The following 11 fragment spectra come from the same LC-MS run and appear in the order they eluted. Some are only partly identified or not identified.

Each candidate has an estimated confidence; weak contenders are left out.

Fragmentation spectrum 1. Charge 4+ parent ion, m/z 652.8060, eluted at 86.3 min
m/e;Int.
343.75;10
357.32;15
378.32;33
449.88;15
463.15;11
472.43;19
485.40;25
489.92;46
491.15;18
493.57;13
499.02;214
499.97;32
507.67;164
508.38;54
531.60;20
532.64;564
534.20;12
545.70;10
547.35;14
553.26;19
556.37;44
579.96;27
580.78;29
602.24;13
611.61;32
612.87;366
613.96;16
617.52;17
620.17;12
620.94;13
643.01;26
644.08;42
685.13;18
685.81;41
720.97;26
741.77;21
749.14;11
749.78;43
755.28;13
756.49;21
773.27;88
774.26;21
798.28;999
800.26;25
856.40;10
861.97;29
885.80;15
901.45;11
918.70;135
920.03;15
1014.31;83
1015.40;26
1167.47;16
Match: GDRGENGSP[Oxidation]GAPGAP[Oxidation]GHP[Oxidation]GPP[Oxidation]GPVGPAGK - unlikely, 25%; or something else - likely, 75%
Labelled peaks: b11-H2O(2+) or b11-NH3(2+) 499.02, b11(2+) 507.67, y12(2+) 531.60, y18(3+) 532.64, b12(2+) 556.37, y21(3+) 612.87, y16(2+) 720.97, y25(3+) 741.77, b8 773.27, b8 iso1 774.26, y18(2+) 798.28, y20(2+) 861.97, y21(2+) 918.70, b11 1014.31, b11 iso1 1015.40

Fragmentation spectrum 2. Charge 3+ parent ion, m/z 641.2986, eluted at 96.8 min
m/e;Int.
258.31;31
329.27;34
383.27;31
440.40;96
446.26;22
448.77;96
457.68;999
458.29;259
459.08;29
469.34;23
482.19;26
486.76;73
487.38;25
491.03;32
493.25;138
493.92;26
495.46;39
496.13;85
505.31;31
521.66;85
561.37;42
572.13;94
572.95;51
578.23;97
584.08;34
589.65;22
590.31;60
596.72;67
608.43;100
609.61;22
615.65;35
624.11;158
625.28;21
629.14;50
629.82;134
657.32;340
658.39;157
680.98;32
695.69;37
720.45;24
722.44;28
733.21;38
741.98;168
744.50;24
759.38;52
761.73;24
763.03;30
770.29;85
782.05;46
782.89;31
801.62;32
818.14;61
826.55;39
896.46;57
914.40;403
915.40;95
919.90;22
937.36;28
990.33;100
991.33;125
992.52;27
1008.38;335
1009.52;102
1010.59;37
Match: DGPP[Oxidation]GPAGNTGAP[Oxidation]GSP[Oxidation]GVSGPK - likely, 70%; or something else - unlikely, 30%
Labelled peaks: b4 383.27, y10(2+) 457.68, y5 487.38, y11(2+) 493.25, y12(2+) 521.66, y13(2+) 572.13, y7 657.32, y7 iso1 658.39, y17(2+) 741.98, y8 744.50, y18(2+) 770.29, y10-H2O 896.46, y10 914.40, y10 iso1 915.40, b11 937.36, b12-H2O 990.33, b12-NH3 991.33, b12-NH3 iso1 992.52, b12 1008.38, b12 iso1 1009.52

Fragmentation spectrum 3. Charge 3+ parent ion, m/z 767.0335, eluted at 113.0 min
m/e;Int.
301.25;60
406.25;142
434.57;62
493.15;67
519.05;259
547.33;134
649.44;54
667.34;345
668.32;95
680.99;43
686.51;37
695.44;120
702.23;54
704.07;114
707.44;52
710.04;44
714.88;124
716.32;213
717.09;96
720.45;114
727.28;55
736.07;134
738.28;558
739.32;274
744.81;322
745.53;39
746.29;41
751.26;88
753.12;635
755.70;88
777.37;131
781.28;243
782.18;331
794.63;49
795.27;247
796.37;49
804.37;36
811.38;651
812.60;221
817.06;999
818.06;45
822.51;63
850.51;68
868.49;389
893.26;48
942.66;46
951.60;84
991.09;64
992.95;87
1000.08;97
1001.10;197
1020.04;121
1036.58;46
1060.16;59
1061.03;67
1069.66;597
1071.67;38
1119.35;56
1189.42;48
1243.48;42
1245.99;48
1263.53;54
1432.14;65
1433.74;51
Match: GEGGPP[Oxidation]GVAGPP[Oxidation]GGSGPAGP[Oxidation]P[Oxidation]GPQGVK - unlikely, 20%; or GEGGPP[Oxidation]GVAGPP[Oxidation]GGSGPAGPP[Oxidation]GP[Oxidation]QGVK - unlikely, 20%; or something else - possible, 60%
The doubt is over which residue is modified.
Labelled peaks for the first candidate: b4 301.25, y8(2+) 406.25, b6-H2O 493.15, y11(2+) 519.05, y12(2+) 547.33, b8 667.34, b8 iso1 668.32, b17(2+) 680.99, y16-H2O(2+) 695.44, y16(2+) 704.07, b18-H2O(2+) 707.44, b18(2+) 716.32, b19-H2O(2+) 736.07, b9 738.28, b9 iso1 739.32, b19(2+) 744.81, y17(2+) 753.12, b10-H2O 777.37, y18(2+) 781.28, b10 795.27, b10 iso1 796.37, y8 811.38, y19(2+) 817.06, y9-H2O 850.51, y9 868.49, y22(2+) 951.60, y23(2+) 1000.08, y11 1036.58, b14 1119.35, b16 1263.53

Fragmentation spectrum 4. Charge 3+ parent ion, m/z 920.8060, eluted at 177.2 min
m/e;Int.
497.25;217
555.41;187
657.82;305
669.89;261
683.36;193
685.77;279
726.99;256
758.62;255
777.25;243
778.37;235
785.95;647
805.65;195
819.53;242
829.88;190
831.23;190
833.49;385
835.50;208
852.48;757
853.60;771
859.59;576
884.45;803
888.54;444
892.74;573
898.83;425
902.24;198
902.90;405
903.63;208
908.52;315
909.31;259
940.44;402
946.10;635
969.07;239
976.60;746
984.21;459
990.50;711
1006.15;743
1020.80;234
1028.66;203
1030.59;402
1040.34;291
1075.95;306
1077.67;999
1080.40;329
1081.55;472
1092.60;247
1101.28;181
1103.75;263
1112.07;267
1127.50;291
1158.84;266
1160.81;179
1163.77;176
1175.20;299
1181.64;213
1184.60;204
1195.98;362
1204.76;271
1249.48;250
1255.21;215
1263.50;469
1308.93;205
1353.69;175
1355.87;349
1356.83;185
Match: ANLGAQQSGLNSTINTLTSNNTALSAAK - probable, 90%
Labelled peaks: b6 555.41, b7 683.36, b16-H2O(2+) 777.25, b16(2+) 785.95, b17-H2O(2+) 833.49, y18-H2O(2+) 902.24, b10 940.44, y10 976.60, y11 1077.67, b22(2+) 1101.28, y22(2+) 1103.75, y23-H2O(2+) 1158.84, b26-H2O(2+) 1263.50, b14 1355.87, b14 iso1 1356.83

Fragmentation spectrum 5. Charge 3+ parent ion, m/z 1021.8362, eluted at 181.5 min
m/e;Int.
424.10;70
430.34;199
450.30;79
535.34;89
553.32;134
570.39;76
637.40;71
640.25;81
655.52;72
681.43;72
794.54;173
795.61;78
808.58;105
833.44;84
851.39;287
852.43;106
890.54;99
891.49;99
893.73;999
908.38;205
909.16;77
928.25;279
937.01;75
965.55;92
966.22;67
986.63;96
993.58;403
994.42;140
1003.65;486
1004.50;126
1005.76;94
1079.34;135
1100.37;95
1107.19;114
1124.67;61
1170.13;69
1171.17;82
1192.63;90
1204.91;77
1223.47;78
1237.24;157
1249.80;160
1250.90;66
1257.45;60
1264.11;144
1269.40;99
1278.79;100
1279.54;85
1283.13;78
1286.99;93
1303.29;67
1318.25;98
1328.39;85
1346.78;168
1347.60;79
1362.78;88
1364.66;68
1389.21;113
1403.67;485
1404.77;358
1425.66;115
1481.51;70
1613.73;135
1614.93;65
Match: GIP[Oxidation]GPVGEQGLP[Oxidation]GSP[Oxidation]GPDGPP[Oxidation]GPMGPPGLP[Oxidation]GLK - unlikely, 35%; or something else - likely, 65%
Labelled peaks: y4 430.34, y8 794.54, y8 iso1 795.61, y17(2+) 808.58, b9-H2O or y9-H2O 833.44, b9 or y9 851.39, b10-H2O 890.54, b10-NH3 891.49, y19(2+) 893.73, b10 908.38, y20(2+) 937.01, y21(2+) or y10-NH3 965.55, b11-H2O 1003.65, b11-H2O iso1 1004.50, y24(2+) or b24(2+) 1107.19, y25(2+) 1171.17, y13 1249.80, y13 iso1 1250.90, y27(2+) 1264.11, b14 1278.79, y14 1346.78, y14 iso1 1347.60, y15 1403.67, y15 iso1 1404.77

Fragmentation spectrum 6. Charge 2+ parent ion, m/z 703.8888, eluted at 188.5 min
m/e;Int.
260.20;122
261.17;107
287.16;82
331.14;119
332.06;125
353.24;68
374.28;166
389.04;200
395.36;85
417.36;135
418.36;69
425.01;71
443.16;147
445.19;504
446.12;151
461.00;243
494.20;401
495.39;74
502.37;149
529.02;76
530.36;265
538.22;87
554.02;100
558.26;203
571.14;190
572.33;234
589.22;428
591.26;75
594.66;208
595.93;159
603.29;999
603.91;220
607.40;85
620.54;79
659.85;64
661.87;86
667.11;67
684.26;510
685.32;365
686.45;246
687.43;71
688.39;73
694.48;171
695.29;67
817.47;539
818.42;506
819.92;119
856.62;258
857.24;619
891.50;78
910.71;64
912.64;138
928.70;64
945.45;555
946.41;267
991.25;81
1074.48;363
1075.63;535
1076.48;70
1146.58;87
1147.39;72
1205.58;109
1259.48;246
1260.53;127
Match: SLMEQIPIYALK selected as M+1 - confident, 99%
Labelled peaks: y2 260.20, y3 331.14, b3 332.06, b4-H2O 443.16, b4 461.00, y4 494.20, y4 iso1 495.39, b5-H2O 571.14, b5-NH3 572.33, b5 589.22, y10(2+) 603.29, y5 607.40, y11(2+) 659.85, b6-H2O 684.26, precursor-H2O(2+) 694.48, y7 817.47, y8 945.45, y8 iso1 946.41, y9 1074.48, b9 1075.63, b9 iso1 1076.48, b10 1146.58, b10 iso1 1147.39, y10 1205.58, b11 1259.48, b11 iso1 1260.53

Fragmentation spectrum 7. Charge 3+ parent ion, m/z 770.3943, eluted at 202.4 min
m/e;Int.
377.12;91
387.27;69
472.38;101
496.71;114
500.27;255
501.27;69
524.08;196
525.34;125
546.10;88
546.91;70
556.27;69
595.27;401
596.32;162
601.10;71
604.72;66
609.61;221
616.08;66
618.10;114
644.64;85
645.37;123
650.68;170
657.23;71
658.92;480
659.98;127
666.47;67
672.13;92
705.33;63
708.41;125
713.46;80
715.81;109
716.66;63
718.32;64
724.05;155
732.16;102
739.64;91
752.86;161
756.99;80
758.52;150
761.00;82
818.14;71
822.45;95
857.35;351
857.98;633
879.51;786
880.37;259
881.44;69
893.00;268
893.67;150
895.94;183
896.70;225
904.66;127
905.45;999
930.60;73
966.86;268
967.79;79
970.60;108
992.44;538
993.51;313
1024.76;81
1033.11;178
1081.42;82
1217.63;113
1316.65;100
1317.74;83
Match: ILAAMPATNYNGVIGNIAFDDK selected as M+1 - probable, 95%
Labelled peaks: y3 377.12, y9(2+) 496.71, b5 500.27, b5 iso1 501.27, y4 524.08, y5 595.27, y5 iso1 596.32, b12(2+) 609.61, b13(2+) 658.92, y6 708.41, y13(2+) 713.46, b14(2+) 715.81, y7 822.45, b17(2+) 857.35, y8 879.51, y8 iso1 880.37, b18(2+) 893.00, b19(2+) 966.86, y18(2+) 970.60, y9 992.44, y9 iso1 993.51, b21(2+) 1081.42, b12 1217.63, b13 1316.65, b13 iso1 1317.74

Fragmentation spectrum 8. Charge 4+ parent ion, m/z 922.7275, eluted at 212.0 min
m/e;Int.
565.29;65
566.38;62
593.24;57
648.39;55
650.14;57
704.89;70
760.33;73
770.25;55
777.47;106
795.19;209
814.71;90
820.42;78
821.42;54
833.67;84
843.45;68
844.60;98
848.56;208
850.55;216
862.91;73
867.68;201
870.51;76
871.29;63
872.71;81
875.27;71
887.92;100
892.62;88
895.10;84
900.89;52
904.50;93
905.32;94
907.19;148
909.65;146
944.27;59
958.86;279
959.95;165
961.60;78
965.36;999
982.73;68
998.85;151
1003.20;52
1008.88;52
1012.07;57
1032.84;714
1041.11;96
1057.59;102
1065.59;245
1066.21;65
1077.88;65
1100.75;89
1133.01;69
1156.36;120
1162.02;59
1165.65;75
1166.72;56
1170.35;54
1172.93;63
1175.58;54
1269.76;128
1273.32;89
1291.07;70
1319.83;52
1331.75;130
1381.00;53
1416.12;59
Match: GFSSDVTTPGGPVHLSLAFNPSHLEIVNPVVEGSVK - confident, 99%
Labelled peaks: b6 593.24, b8-H2O 777.47, y8 814.71, b26(3+) 887.92, b9 892.62, y25(3+) 895.10, y17(2+) 909.65, y28(3+) 965.36, y30(3+) or b21-H2O(2+) 1032.84, b31(3+) 1057.59, y12 1269.76, b27(2+) 1381.00

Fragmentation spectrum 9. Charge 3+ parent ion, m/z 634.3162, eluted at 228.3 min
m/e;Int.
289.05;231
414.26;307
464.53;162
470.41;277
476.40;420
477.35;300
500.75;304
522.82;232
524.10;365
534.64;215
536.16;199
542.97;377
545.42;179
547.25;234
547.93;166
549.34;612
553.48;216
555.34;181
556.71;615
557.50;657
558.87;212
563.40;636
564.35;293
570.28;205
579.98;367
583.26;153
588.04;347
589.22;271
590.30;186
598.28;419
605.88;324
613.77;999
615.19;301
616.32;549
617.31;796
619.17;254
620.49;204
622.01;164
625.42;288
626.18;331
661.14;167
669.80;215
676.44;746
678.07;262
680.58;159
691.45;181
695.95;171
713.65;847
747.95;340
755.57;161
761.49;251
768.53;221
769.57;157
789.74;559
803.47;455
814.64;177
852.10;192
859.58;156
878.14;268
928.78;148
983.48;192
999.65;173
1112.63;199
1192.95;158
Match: HMGWTEAADLIISSIEK - likely, 80%; or something else - unlikely, 20%
Labelled peaks: y4 476.40, b10-H2O(2+) 547.93, b10(2+) 556.71, y5 563.40, y5 iso1 564.35, b11(2+) 613.77, b12-H2O(2+) 661.14, b12(2+) 669.80, y6 676.44, b13(2+) 713.65, y7 789.74, b16(2+) 878.14, b9 or y9-H2O 999.65, b10 1112.63

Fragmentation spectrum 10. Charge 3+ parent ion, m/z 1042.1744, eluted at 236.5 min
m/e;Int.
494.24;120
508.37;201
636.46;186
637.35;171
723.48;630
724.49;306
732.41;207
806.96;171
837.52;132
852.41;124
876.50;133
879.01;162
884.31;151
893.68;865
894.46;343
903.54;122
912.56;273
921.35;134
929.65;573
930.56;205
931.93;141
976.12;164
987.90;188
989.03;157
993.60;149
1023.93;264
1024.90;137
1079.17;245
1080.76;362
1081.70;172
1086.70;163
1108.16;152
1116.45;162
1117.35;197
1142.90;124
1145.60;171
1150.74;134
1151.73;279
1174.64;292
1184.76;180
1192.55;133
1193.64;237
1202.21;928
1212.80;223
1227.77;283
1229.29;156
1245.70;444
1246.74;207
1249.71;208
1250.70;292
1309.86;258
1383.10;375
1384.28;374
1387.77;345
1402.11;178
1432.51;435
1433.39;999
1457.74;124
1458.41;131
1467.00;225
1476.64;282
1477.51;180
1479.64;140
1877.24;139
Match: GTAFDPAAATGGSAATENLTAVADAGISQFVSR - probable, 90%
Labelled peaks: y4 508.37, y5 636.46, y6 723.48, y6 iso1 724.49, b19(2+) 852.41, y8-NH3 876.50, y8 893.68, b10 903.54, b21-H2O(2+) 929.65, b22(2+) 987.90, b23(2+) 1023.93, b24(2+) 1080.76, b25(2+) 1116.45, y11 1150.74, y12 1249.71, b30(2+) 1383.10, b31(2+) 1432.51, b32-H2O(2+) 1467.00, b17 1476.64, b17 iso1 1477.51

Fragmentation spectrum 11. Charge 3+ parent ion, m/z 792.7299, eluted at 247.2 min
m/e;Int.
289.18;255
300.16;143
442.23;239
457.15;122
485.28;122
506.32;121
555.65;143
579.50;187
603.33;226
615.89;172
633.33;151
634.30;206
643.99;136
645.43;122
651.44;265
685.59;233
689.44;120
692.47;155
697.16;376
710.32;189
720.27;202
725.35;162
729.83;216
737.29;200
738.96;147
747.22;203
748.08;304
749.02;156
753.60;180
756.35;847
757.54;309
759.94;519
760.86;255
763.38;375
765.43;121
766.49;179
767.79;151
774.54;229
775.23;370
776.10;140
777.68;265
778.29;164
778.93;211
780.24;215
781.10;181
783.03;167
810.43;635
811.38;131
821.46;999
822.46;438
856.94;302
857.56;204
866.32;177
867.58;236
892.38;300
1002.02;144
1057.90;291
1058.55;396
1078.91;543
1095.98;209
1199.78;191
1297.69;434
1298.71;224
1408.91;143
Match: AIDDLDITPDEVWAGINYLNK selected as M+1 - probable, 90%
Labelled peaks: b3 300.16, y5-H2O 633.33, y5-NH3 634.30, y5 651.44, b7 756.35, b7 iso1 757.54, y13(2+) 759.94, b14(2+) 778.29, y14(2+) 810.43, y7 821.46, y7 iso1 822.46, b8 857.56, y8 892.38, b19(2+) 1057.90, y19(2+) 1095.98, b12 1297.69, b12 iso1 1298.71

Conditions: Sample details: organism: Homo sapiens; material: decellularized breast tissue extracellular matrix; method: nanoLC-MS/MS, LTQ-Orbitrap Elite. The peptides come from proteins digested with trypsin. Peptides were fragmented with CID. Low-resolution MS/MS; allow 0.5 m/z on fragment masses.